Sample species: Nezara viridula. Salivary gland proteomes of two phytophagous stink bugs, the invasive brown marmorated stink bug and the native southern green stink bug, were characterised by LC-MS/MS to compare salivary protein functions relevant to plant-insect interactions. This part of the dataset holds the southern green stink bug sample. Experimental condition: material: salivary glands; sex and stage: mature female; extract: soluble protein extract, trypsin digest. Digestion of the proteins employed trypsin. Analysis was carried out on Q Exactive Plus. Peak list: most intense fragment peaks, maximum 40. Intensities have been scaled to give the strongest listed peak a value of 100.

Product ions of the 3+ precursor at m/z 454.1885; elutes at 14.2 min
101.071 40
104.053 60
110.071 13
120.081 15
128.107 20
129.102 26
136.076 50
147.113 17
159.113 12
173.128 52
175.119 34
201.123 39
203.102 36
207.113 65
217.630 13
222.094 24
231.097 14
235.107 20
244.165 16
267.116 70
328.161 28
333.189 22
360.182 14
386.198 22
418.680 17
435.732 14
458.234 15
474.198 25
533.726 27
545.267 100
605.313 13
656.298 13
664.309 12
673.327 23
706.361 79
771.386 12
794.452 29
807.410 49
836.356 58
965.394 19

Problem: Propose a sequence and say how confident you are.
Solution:
  MYTEGDDDMKR, very strong, 99%

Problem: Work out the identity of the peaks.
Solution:
104.053 M immonium
136.076 Y immonium
175.119 y_1
217.630 y_3 2+
267.116 a_2
418.680 y_7 2+
474.198 y_8-H2O 2+
533.726 y_9 2+
664.309 y_5
836.356 y_7
965.394 y_8

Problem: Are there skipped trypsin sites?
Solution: 1 missed, following K10.

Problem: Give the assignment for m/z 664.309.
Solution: m/z 664.309 = y_5; the last 5 residues (DDMKR), charge 1+.